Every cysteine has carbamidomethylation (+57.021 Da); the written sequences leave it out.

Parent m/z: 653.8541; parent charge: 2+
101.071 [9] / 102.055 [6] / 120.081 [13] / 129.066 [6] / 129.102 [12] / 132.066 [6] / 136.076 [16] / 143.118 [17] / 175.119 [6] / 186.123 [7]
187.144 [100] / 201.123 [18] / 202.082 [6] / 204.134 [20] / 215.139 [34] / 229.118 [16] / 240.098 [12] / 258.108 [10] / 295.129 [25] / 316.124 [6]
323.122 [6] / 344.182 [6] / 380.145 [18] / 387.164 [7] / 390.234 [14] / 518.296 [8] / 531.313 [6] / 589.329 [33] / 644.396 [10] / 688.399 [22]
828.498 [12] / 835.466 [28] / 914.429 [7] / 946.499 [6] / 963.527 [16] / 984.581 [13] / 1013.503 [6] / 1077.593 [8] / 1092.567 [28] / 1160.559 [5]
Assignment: TIEQFVAQSVGK
Posterior probability: 99%
Other contenders: none
PTMs: none; Formula: C58H95N15O19; Calculated mass: 1305.6929 Da; Error: +0.6 ppm; Intensity explained: 63%; Termini: one end was not made by the enzyme
Fragment annotation:
101.071 [9] (imm. Q) / 102.055 [6] (imm. E) / 120.081 [13] (imm. F) / 129.066 [6] (?) / 129.102 [12] (y1-H2O+) / 132.066 [6] (?) / 136.076 [16] (?) / 143.118 [17] (?) / 175.119 [6] (?) / 186.123 [7] (y2-H2O+)
187.144 [100] (a2+) / 201.123 [18] (?) / 202.082 [6] (?) / 204.134 [20] (y2+) / 215.139 [34] (b2+) / 229.118 [16] (?) / 240.098 [12] (int. EQ-H2O) / 258.108 [10] (int. EQ) / 295.129 [25] (?) / 316.124 [6] (?)
323.122 [6] (?) / 344.182 [6] (b3+) / 380.145 [18] (?) / 387.164 [7] (?) / 390.234 [14] (y4+) / 518.296 [8] (y5+) / 531.313 [6] (?) / 589.329 [33] (y6+) / 644.396 [10] (?) / 688.399 [22] (y7+)
828.498 [12] (?) / 835.466 [28] (y8+) / 914.429 [7] (?) / 946.499 [6] (y9-NH3+) / 963.527 [16] (y9+) / 984.581 [13] (?) / 1013.503 [6] (?) / 1077.593 [8] (?) / 1092.567 [28] (y10+) / 1160.559 [5] (?)

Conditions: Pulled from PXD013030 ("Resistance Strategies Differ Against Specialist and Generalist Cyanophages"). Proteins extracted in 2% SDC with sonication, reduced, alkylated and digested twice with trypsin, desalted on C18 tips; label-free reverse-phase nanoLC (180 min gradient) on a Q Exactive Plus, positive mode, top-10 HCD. The sample: organism: Synechococcus; treatment: cyanophage infection. Proteins were digested with trypsin. Note that fragmentation was by HCD.